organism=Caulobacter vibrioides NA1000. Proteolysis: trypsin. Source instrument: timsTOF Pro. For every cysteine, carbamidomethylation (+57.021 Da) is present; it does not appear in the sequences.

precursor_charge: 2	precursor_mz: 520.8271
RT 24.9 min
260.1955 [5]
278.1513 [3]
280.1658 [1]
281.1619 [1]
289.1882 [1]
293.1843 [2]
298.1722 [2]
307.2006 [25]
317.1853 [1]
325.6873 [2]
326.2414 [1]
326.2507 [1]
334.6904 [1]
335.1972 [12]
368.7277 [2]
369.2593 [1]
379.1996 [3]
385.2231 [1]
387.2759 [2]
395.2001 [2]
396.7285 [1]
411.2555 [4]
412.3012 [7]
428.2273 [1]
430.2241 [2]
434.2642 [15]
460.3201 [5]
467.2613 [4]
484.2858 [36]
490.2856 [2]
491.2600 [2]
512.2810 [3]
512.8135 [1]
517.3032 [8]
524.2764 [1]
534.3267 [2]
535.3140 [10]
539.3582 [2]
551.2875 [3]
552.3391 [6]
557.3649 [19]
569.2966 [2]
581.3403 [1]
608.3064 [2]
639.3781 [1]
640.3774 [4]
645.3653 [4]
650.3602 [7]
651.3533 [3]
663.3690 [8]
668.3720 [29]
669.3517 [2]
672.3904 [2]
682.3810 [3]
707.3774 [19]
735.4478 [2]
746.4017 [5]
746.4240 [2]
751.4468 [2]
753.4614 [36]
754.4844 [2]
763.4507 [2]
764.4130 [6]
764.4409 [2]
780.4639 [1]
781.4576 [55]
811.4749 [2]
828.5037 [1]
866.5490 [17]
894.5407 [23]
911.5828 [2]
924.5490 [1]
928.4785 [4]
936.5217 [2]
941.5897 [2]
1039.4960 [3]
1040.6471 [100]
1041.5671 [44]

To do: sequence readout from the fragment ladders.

At charge 2+, a precursor m/z of 520.8271 gives a neutral mass of 1039.640 Da.

y ladder, read from the C-terminal end, beginning with water plus a proton (19.018):
y2 260.1955: +241.1777 = maybe K + L/I; order not shown
y4 460.3201: +200.1246 = maybe L/I + S, or T + V; order not shown
y5 557.3649: +97.0448 = P
y6 672.3904: +115.0255 = D
y7 828.5037: +156.1133 = R
y8 941.5897: +113.0860 = L/I
Mass difference, last y ion to MH+: 99.06 = V

Here is the b series, read from the N-terminus and starting from a proton (1.007):
b 369.2593: +368.2520 = residues not identified by this step
b 484.2858: +115.0265 = D
b 581.3403: +97.0545 = P
b 668.3720: +87.0317 = S
b 781.4576: +113.0856 = L/I
b 894.5407: +113.0831 = L/I
Remaining mass between the last b ion and MH+ - H2O: 128.10 = K

The spectrum matches VLRDPSLIK, whose calculated mass is 1039.639 Da. Note that the steps do not separate L from I.

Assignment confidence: 99%
Labelled peaks: 1040.6471: prec, 781.4576: b_7, 753.4614: a_7, 484.2858: b_4, 668.3720: b_6, 894.5407: b_8, 557.3649: y_5, 866.5490: a_8, 650.3602: b_6-H2O, 260.1955: y_2, 460.3201: y_4, 467.2613: b_4-NH3, 640.3774: a_6, 651.3533: b_6-NH3, 325.6873: b_6-H2O++, 763.4507: b_7-H2O, 672.3904: y_6, 941.5897: y_8, 811.4749: y_7-NH3, 764.4409: b_7-NH3, 539.3582: y_5-H2O, 828.5037: y_7, 334.6904: b_6++, 581.3403: b_5, 924.5490: y_8-NH3, 369.2593: b_3